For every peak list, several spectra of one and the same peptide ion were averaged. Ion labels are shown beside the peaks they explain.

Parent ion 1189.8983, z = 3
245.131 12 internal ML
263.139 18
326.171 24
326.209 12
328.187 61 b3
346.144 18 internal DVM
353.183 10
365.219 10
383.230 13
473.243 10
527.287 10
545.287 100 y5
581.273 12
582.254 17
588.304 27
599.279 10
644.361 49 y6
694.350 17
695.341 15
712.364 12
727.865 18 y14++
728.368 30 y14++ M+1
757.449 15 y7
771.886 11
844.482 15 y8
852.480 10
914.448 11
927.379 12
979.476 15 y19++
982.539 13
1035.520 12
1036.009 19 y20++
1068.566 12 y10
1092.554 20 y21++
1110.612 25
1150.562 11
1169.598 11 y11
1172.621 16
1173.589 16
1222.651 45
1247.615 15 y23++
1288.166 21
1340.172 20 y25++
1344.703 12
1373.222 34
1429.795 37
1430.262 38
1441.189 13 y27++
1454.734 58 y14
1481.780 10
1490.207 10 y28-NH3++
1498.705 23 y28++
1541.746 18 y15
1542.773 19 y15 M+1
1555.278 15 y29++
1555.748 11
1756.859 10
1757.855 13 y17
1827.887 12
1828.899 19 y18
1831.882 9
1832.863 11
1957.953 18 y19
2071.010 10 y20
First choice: IDVMLDSDGQFYLLEAN(+0.98)TSPGMTSHSLVPMAAR
Probability correct: 99%
Not ruled out: none close
Modified residues: deamidation on N17
Elemental formula: C154H243N39O52S3
Matched intensity: 52%
Protein match: D-alanine--D-alanine ligase B (ddlB, P07862)
Protein's organism: Escherichia coli

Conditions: The sample was prepared from Escherichia coli. Fragmentation was done with HCD.